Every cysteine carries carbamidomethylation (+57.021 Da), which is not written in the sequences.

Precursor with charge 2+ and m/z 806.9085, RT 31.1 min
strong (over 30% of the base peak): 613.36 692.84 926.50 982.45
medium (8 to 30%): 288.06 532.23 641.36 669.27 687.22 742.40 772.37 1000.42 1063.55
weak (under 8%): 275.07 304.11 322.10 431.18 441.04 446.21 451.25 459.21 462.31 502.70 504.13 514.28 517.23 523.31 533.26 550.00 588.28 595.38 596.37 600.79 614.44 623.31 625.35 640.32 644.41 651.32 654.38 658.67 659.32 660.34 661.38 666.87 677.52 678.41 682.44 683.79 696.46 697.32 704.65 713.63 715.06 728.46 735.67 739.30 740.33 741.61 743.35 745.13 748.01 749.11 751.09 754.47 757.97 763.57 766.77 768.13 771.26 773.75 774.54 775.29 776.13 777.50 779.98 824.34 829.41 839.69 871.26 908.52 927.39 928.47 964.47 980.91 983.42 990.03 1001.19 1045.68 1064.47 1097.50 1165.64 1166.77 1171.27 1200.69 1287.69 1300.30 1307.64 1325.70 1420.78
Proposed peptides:
1. EVPSHHPTDPVELR, almost certain
Mods: none; Calculated mass: 1611.8005 Da; Bond coverage: 9 of 13; Order not fixed by the main ion series: P7-D9, V11-E12, L13-R14
Ions assigned:
mz,ion
288.06,y2
613.36,y5
926.50,y8
1063.55,y9
1200.69,y10
600.79,y10²⁺
1287.69,y11
692.84,y12²⁺
742.40,y13²⁺
687.22,b6
1000.42,b9
1097.50,b10
1325.70,b12
596.37,y5-NH3
908.52,y8-H2O
532.23,b5-H2O
669.27,b6-H2O
982.45,b9-H2O
1307.64,b12-H2O
659.32,a6
533.26,b5-H2O M+1
614.44,y5 M+1
927.39,y8 M+1
983.42,b9-H2O M+1
1064.47,y9 M+1

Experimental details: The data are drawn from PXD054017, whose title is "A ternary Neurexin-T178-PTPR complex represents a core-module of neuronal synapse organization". Species in the dataset: Mus musculus and Rattus norvegicus. Sample details: material: brain membrane fraction; treatment: affinity purification with anti-NRX1-3; method: Orbitrap Elite, CID top10. Digestion: trypsin. The spectra were recorded with CID fragmentation. Fragment m/z values are accurate only to about 0.5.